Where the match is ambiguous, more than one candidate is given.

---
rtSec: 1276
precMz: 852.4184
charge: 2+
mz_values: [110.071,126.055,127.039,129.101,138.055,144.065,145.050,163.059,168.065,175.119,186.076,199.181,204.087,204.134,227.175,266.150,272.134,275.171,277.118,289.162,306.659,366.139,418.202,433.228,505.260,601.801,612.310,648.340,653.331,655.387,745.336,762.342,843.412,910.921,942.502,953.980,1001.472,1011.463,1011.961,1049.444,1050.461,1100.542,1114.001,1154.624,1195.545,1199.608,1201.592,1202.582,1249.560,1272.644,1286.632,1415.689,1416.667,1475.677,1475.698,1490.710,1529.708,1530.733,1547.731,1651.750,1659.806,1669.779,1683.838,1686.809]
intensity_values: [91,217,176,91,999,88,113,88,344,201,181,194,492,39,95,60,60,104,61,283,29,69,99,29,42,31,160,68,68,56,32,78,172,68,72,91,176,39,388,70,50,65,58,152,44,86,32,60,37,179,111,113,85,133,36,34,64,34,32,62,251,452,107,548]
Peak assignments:
175.119 y1
289.162 y2
418.202 y3
762.342 y6
1049.444 y9
1249.560 y11
1490.710 y13
655.387 b5
942.502 b8
1286.632 b11
1415.689 b12
1529.708 b13
272.134 y2-NH3
843.412 precursor-H2O^2
Candidates:
#1 [+57.0215]-RLQSIGTENTEENR (45%)

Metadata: Sample species: Homo sapiens. Experimental condition: strain: LN308 glioblastoma cell line; material: conditioned medium (secretome); medium: serum-free DMEM; extract: ethanol-precipitated proteins, tryptic digest. Enzymatic digestion was performed using trypsin. Run on Q Exactive.